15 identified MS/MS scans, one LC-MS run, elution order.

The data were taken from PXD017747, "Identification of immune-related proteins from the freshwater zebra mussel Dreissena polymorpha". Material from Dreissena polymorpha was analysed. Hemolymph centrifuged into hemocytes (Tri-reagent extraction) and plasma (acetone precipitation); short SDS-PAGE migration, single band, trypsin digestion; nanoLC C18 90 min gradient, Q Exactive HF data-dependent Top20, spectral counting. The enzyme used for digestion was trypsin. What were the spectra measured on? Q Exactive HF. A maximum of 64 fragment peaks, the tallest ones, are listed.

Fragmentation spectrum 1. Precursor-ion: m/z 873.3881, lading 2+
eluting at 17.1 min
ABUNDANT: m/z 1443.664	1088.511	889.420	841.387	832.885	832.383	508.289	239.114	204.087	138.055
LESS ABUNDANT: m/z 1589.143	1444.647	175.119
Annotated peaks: y(1) +R (175.119) | y(4) +YGI (508.289) | y(7) +HED (889.420) | y(9) +AQ (1088.511) | b(2) +HT (239.114) | y(13)-CH4SO (1443.664) | p-CH4SO++ (841.387)
Assignment: HTGTM(+15.99)NAQHEDYGIR [strong]
Calculated monoisotopic mass: 1744.7587 Da; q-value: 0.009

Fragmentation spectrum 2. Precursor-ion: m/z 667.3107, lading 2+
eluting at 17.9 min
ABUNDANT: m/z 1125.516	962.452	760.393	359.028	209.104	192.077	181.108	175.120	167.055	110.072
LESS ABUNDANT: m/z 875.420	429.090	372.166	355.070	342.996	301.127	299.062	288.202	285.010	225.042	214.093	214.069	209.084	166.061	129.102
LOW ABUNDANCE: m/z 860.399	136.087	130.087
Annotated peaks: y(1) +R (175.120) | y(2) +I (288.202) | y(7) (760.393) | y(8) +D (875.420) | y(9) +S (962.452) | y(10) +Y (1125.516) | b(2) +AH (209.104) | b(3) +Y (372.166) | a(2) (181.108) | int. HY (301.127) | imm(H) (110.072)
Assignment: AHYSDGTQGEIR [very strong]
Calculated monoisotopic mass: 1332.6058 Da; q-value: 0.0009

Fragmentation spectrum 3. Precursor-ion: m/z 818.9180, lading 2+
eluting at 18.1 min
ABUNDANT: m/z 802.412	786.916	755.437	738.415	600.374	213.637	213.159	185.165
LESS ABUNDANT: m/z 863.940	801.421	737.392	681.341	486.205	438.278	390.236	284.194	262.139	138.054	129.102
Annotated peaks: y(2) +DK (262.139) | y(3) +K (390.236) | y(5) +PI (600.374) | b(2) +VL (213.159) | b(3) +A (284.194) | y(1)-H2O (129.102) | a(2) (185.165) | p-CH4SO++ (786.916)
Assignment: VLAM(+15.99)DESM(+15.99)KPIKDK [strong]
Calculated monoisotopic mass: 1635.8212 Da; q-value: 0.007

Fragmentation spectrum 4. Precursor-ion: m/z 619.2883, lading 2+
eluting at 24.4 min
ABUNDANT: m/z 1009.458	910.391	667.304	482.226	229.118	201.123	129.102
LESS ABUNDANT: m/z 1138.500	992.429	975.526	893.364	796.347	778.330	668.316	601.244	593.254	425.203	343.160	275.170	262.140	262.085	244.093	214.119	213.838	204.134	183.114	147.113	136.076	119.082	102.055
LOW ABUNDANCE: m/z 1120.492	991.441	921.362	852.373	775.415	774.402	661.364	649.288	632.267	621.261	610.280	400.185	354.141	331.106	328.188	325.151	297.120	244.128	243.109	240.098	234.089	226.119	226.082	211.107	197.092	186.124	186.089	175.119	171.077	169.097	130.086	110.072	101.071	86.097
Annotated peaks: y(1) +K (147.113) | y(2) +D (262.140) | y(3) +Y (425.203) | y(4) +G (482.226) | y(5) +Q (610.280) | y(6) +G (667.304) | y(7) +E (796.347) | y(8) +N (910.391) | y(9) +V (1009.458) | y(10) +E (1138.500) | b(2) +VE (229.118) | b(3) +V (328.188) | y(1)-H2O (129.102) | y(1)-NH3 (130.086) | y(2)-H2O (244.128) | y(5)-NH3 (593.254) | y(6)-H2O (649.288) | y(6)-H2O++ (325.151) | y(7)-H2O (778.330) | y(8)-NH3 (893.364) | y(9)-H2O (991.441) | y(9)-NH3 (992.429) | y(10)-H2O (1120.492) | b(2)-H2O (211.107) | a(2) (201.123) | int. GQ (186.089) | int. VN-CO (186.124) | int. VN (214.119) | int. NE-H2O (226.082) | int. GQG (243.109) | int. NE (244.093) | int. EVN (343.160) | int. VNEG (400.185) | imm(Q) (101.071) | imm(E) (102.055) | imm(Y) (136.076)
Assignment: VEVNEGQGYDK [very strong]
Calculated monoisotopic mass: 1236.5622 Da; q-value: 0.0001

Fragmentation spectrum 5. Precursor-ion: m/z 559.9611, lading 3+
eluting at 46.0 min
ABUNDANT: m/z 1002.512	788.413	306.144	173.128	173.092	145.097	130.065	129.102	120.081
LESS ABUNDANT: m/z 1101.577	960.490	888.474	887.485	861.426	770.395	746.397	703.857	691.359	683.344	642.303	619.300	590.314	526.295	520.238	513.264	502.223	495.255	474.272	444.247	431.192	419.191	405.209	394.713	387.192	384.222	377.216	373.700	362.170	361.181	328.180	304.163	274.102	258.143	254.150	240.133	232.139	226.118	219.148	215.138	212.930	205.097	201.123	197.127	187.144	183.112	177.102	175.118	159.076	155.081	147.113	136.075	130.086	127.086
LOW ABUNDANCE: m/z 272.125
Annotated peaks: y(1) +K (147.113) | y(5) (590.314) | y(6) +T (691.359) | y(7) +P (788.413) | y(7)++ (394.713) | y(8) +V (887.485) | y(8)++ (444.247) | y(9) +D (1002.512) | y(10) +V (1101.577) | y(13)++ +TGF (703.857) | b(2) +AT (173.092) | y(1)-H2O (129.102) | y(1)-NH3 (130.086) | y(2)-H2O (258.143) | y(3)-H2O (387.192) | y(7)-H2O (770.395) | b(2)-H2O (155.081) | b(3)-H2O (254.150) | a(2) (145.097) | int. TG (159.076) | int. TV-CO (173.128) | int. GF-CO (177.102) | int. TV-H2O (183.112) | int. VP (197.127) | int. TV (201.123) | int. GF (205.097) | int. GFV (304.163) | int. TGF (306.144) | int. FVD (362.170) | int. PTGK (384.222) | int. GFVD (419.191) | int. PTGKE (513.264) | imm(F) (120.081)
Assignment: ATVTGFVDVPTGKEEK [very strong]
Calculated monoisotopic mass: 1676.8621 Da; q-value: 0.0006

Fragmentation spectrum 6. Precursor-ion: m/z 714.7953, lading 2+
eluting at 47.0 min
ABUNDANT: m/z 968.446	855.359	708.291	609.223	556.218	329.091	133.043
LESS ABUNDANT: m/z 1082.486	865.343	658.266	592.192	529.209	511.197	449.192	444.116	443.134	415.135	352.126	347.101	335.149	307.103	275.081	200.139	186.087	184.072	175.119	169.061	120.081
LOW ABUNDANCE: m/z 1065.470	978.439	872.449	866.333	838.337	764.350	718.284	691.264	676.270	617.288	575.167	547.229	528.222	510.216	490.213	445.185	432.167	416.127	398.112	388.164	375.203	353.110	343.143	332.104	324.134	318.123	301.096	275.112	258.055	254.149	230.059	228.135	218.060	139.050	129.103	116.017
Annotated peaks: y(1) +R (175.119) | y(2) +C(+57.02) (335.149) | y(3) +N (449.192) | y(4) +C(+57.02) (609.223) | y(5) +V (708.291) | y(6) +F (855.359) | y(7) +L (968.446) | y(8) +N (1082.486) | b(3) +EGC(+57.02) (347.101) | y(2)-NH3 (318.123) | y(3)-NH3 (432.167) | y(4)-NH3 (592.192) | y(5)-NH3 (691.264) | y(6)-NH3 (838.337) | y(8)-NH3 (1065.470) | b(2)-H2O (169.061) | b(3)-H2O (329.091) | b(4)-H2O (443.134) | b(4)-NH3 (444.116) | b(5)-H2O (556.218) | int. NL-CO (200.139) | int. GC(+57.02) (218.060) | int. NL (228.135) | int. C(+57.02)N (275.081) | int. GC(+57.02)N (332.104) | int. NLF (375.203) | int. C(+57.02)NL (388.164) | int. GC(+57.02)NL (445.185) | imm(F) (120.081) | imm(C(cam)) (133.043)
Assignment: EGC(+57.02)NLFVC(+57.02)NC(+57.02)R [very strong]
Calculated monoisotopic mass: 1427.5744 Da; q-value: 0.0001

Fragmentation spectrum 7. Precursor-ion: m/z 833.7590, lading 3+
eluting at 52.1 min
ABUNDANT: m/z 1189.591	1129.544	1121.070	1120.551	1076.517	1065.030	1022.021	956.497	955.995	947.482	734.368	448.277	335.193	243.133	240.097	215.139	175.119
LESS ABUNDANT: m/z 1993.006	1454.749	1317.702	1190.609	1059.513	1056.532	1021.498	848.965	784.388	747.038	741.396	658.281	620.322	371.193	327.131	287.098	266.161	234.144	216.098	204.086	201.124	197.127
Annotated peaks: y(2) +SK (234.144) | y(3) +T (335.193) | y(4) +L (448.277) | y(6) +GD (620.322) | y(7) +N (734.368) | y(9) +NV (947.482) | y(10) +E (1076.517) | y(11) +L (1189.591) | y(12) +K (1317.702) | y(13) +H (1454.749) | y(17)++ (955.995) | y(19)++ +SM (1065.030) | b(2) +IE (243.133) | b(3) +Q (371.193) | y(10)-NH3 (1059.513) | y(19)-NH3++ (1056.532) | y(20)-NH3++ (1120.551) | a(2) (215.139) | int. QS (216.098) | int. HK (266.161) | int. NGD (287.098) | y(17)++ iso1 (956.497)
Assignment: IEQSMTNLQHKLENVNGDLTSK [very strong]
Calculated monoisotopic mass: 2498.2435 Da; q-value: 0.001

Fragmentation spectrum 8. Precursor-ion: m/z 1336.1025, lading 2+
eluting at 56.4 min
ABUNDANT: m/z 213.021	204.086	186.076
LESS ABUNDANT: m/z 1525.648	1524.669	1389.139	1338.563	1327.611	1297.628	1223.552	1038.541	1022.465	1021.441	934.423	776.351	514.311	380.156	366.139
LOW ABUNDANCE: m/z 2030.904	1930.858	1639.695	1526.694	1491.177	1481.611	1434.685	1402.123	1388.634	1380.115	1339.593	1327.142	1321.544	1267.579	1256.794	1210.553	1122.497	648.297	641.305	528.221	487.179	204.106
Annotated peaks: y(4) (514.311) | y(8) (1038.541) | y(11) +SGD (1297.628) | y(12) +H (1434.685) | y(17) (2030.904) | y(20)++ +EFL (1210.553) | y(21)++ +N (1267.579) | b(4) (528.221) | b(5) +L (641.305) | p-NH3++ (1327.611)
Assignment: HNEFLTFTC(+57.02)SHSGDTFFEPNKR [strong]
Calculated monoisotopic mass: 2670.1921 Da; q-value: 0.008

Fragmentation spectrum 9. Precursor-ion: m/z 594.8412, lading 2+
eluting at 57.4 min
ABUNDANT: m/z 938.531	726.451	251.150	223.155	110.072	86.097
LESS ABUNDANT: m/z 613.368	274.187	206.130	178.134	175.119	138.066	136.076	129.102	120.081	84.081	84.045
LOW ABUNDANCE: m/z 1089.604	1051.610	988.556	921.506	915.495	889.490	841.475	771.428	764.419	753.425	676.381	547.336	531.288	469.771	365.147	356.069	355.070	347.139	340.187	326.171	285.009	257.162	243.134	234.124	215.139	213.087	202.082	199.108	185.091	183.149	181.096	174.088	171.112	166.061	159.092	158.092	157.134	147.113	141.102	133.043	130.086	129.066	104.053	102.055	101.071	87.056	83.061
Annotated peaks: y(1) +R (175.119) | y(2) +V (274.187) | y(5) +PLE (613.368) | y(6) +L (726.451) | y(7) +D (841.475) | y(8) +P (938.531) | y(8)++ (469.771) | y(9) +L (1051.610) | b(2) +HL (251.150) | b(8) (915.495) | y(1)-NH3 (158.092) | y(2)-NH3 (257.162) | y(8)-NH3 (921.506) | a(2) (223.155) | int. PD-CO (185.091) | int. PD (213.087) | int. LE-CO (215.139) | int. LE (243.134) | int. LPD (326.171) | int. PLE (340.187) | imm(E-H2O) (84.045) | imm(L/I) (86.097) | imm(E) (102.055) | imm(H) (110.072)
Assignment: HLPDLPLEVR [very strong]
Calculated monoisotopic mass: 1187.6663 Da; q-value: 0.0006

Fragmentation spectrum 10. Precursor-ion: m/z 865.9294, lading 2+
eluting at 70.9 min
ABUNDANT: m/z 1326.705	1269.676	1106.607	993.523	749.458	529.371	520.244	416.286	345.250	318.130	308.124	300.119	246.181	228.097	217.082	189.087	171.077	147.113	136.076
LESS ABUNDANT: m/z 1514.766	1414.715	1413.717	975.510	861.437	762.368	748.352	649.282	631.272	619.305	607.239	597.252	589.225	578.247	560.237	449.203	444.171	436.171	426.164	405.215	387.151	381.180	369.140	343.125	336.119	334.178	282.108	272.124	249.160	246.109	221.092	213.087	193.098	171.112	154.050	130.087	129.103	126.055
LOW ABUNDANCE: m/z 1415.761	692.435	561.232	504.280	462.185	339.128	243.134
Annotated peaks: y(1) +K (147.113) | y(2) +V (246.181) | y(3) +V (345.250) | y(4) +A (416.286) | y(5) +L (529.371) | y(6) +Y (692.435) | y(7) +G (749.458) | y(9) +ED (993.523) | y(10) +L (1106.607) | y(11) +Y (1269.676) | y(12) +G (1326.705) | y(13) +S (1413.717) | y(14) +T (1514.766) | b(2) +SE (217.082) | b(3) +T (318.130) | b(5) +SG (462.185) | y(1)-H2O (129.103) | y(1)-NH3 (130.087) | y(9)-H2O (975.510) | b(3)-H2O (300.119) | b(4)-H2O (387.151) | b(5)-H2O (444.171) | b(6)-H2O (607.239) | a(2) (189.087) | int. AV (171.112) | int. GY-CO (193.098) | int. GY (221.092) | int. TSG-H2O (228.097) | int. LE (243.134) | int. TSG (246.109) | int. SGY (308.124) | int. GYL (334.178) | int. DGY (336.119) | int. GYLA (405.215) | int. DGYL (449.203) | imm(Y) (136.076) | y(13) iso1 (1414.715)
Assignment: SETSGYLEDGYLAVVK [very strong]
Calculated monoisotopic mass: 1729.8410 Da; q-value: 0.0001

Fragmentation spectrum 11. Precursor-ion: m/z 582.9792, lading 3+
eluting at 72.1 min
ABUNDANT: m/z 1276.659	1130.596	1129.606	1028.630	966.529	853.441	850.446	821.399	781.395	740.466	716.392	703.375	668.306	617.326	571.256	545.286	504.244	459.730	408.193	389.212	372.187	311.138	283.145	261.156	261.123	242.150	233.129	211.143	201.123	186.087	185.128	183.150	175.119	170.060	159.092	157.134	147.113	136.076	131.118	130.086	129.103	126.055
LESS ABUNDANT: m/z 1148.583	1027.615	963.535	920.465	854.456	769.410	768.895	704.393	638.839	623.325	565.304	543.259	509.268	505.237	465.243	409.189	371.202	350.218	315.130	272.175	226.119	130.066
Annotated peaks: y(1) +K (147.113) | y(2) +N (261.156) | y(3) +Q (389.212) | y(4) +D (504.244) | y(5) +L (617.326) | y(6) +V (716.392) | y(7) +H (853.441) | y(8) +I (966.529) | y(9) +Y (1129.606) | y(9)++ (565.304) | y(10) +F (1276.659) | y(10)++ (638.839) | y(12)++ +PY (768.895) | y(13)+++ +P (545.286) | b(2) +IP (211.143) | b(6) (781.395) | b(9) +IHV (1130.596) | y(1)-H2O (129.103) | y(1)-NH3 (130.086) | y(3)-H2O (371.202) | y(3)-NH3 (372.187) | a(2) (183.150) | int. IHV (350.218) | int. PYF (408.193) | int. HVLD (465.243) | int. PYFY (571.256) | int. PPYFY (668.306) | int. PYFYIH (821.399) | imm(Y) (136.076)
Assignment: IPPYFYIHVLDQNK [very strong]
Calculated monoisotopic mass: 1745.9141 Da; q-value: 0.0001

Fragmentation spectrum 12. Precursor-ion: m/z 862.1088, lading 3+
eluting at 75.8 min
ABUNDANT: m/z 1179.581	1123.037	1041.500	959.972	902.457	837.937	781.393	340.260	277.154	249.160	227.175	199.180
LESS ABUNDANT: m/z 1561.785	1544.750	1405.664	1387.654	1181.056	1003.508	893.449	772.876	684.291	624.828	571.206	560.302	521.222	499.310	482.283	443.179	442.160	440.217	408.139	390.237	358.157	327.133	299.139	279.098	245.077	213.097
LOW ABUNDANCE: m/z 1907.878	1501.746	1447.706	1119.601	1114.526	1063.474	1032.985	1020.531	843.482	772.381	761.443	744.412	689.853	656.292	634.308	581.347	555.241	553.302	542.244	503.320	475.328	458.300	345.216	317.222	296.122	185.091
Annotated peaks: y(4) (499.310) | y(6) +YV (761.443) | y(8) +C(+57.02)V (1020.531) | y(9) +V (1119.601) | y(9)++ (560.302) | y(10)++ +E (624.828) | y(13) +PSE (1561.785) | y(13)++ (781.393) | y(14)++ +I (837.937) | y(15)++ +E (902.457) | y(16)++ +D (959.972) | y(17)++ +Y (1041.500) | y(18)++ +Y (1123.037) | y(19)++ +L (1179.581) | b(2) +LI (227.175) | b(3) +L (340.260) | b(4) +Y (503.320) | y(4)-NH3 (482.283) | y(5)-NH3 (581.347) | y(6)-NH3 (744.412) | y(7)-NH3 (843.482) | y(8)-NH3 (1003.508) | y(13)-NH3 (1544.750) | y(13)-H2O++ (772.381) | y(13)-NH3++ (772.876) | y(15)-H2O++ (893.449) | y(17)-NH3++ (1032.985) | y(18)-NH3++ (1114.526) | b(12)-H2O (1447.706) | a(2) (199.180) | a(4) (475.328) | int. PS (185.091) | int. DE (245.077) | int. LY-CO (249.160) | int. LY (277.154) | int. YD (279.098) | int. YY-CO (299.139) | int. YY (327.133) | int. ILY (390.237) | int. YDE (408.139) | int. LYY (440.217) | int. YYD (442.160) | int. PSEE (443.179) | int. YDEI (521.222) | int. PSEEV (542.244) | int. ILYY (553.302) | int. LYYD (555.241) | int. YYDE (571.206)
Assignment: LILYYDEIPSEEVC(+57.02)VYVPARR [very strong]
Calculated monoisotopic mass: 2583.3043 Da; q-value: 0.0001

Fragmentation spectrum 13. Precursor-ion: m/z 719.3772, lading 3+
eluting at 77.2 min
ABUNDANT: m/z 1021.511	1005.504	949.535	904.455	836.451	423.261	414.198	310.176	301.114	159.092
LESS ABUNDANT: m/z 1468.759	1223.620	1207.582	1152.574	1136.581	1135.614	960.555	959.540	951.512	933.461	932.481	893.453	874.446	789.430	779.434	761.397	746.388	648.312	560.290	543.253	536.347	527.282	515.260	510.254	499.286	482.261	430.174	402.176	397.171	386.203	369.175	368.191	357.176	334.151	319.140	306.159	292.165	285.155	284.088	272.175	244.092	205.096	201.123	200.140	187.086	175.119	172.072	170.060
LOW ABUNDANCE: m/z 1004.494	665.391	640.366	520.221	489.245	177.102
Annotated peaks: y(2) +YK (310.176) | y(3) +I (423.261) | y(4) +I (536.347) | y(5) +E (665.391) | y(6) +N (779.434) | y(7) +G (836.451) | y(8) +L (949.535) | y(9) +W (1135.614) | y(12) +GEF (1468.759) | b(6) (560.290) | b(9) +KGE (874.446) | b(10) +F (1021.511) | b(11) +W (1207.582) | b(18)++ (1005.504) | y(2)-H2O (292.165) | y(16)-NH3++ (932.481) | b(5)-NH3 (430.174) | b(6)-NH3 (543.253) | b(10)-NH3 (1004.494) | int. GN (172.072) | int. GF-CO (177.102) | int. GF (205.096) | int. NE (244.092) | int. GNL (285.155) | int. GNE (301.114) | int. FGN (319.140) | int. NEI (357.176) | int. LGNE (414.198) | int. GEFW (520.221) | imm(W) (159.092)
Assignment: AGFGNLKGEFWLGNEIIYK [very strong]
Calculated monoisotopic mass: 2155.1102 Da; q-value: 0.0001

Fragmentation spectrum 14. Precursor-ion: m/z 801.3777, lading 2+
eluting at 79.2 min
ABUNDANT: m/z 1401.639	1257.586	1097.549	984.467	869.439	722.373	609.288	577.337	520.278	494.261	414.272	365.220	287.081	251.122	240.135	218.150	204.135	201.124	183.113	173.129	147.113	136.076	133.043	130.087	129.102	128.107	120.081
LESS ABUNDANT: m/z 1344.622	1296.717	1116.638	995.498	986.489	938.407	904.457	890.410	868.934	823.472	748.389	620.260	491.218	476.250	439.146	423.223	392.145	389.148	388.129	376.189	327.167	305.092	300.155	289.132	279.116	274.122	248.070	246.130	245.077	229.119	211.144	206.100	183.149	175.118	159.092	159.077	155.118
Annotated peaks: y(1) +K (147.113) | y(2) +A (218.150) | y(3) +F (365.220) | y(4) +E (494.261) | y(5) +D (609.288) | y(6) +I (722.373) | y(7) +F (869.439) | y(8) +D (984.467) | y(9) +L (1097.549) | y(10) +C(+57.02) (1257.586) | y(11) +S (1344.622) | y(12) +G (1401.639) | b(2) +VT (201.124) | y(1)-H2O (129.102) | y(1)-NH3 (130.087) | y(4)-H2O (476.250) | b(2)-H2O (183.113) | b(3)-H2O (240.135) | b(4)-H2O (327.167) | a(2) (173.129) | int. TG (159.077) | int. LD (229.119) | int. DE (245.077) | int. SC(+57.02) (248.070) | int. C(+57.02)L (274.122) | int. GSC(+57.02)-H2O (287.081) | int. GSC(+57.02) (305.092) | int. LDF (376.189) | int. C(+57.02)LD (389.148) | int. DEF (392.145) | imm(F) (120.081) | imm(C(cam)) (133.043)
Assignment: VTGSC(+57.02)LDFIDEFAK [very strong]
Calculated monoisotopic mass: 1600.7443 Da; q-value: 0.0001

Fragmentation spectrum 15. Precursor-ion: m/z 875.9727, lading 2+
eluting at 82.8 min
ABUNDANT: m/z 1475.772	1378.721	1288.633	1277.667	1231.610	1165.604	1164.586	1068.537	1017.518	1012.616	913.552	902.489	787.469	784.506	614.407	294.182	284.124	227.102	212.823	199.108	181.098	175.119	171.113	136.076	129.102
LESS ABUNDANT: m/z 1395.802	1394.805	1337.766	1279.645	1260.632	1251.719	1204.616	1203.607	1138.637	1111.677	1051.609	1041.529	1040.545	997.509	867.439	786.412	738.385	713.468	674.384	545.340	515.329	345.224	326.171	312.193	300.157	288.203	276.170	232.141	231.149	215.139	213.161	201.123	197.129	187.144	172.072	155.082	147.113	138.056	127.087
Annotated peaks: y(1) +R (175.119) | y(2) +I (288.203) | y(3) +G (345.224) | y(5) +SI (545.340) | y(6) +E (674.384) | y(7) +L (787.469) | y(8) +D (902.489) | y(9) +D (1017.518) | y(10) +F (1164.586) | y(11) +L (1277.667) | y(12) +T (1378.721) | y(13) +P (1475.772) | y(13)++ (738.385) | b(2) +KF (276.170) | y(11)-NH3 (1260.632) | int. PTL-H2O (294.182) | int. PTL (312.193)
Assignment: KFPTLFDDLESIGIR [very strong]
Calculated monoisotopic mass: 1749.9301 Da; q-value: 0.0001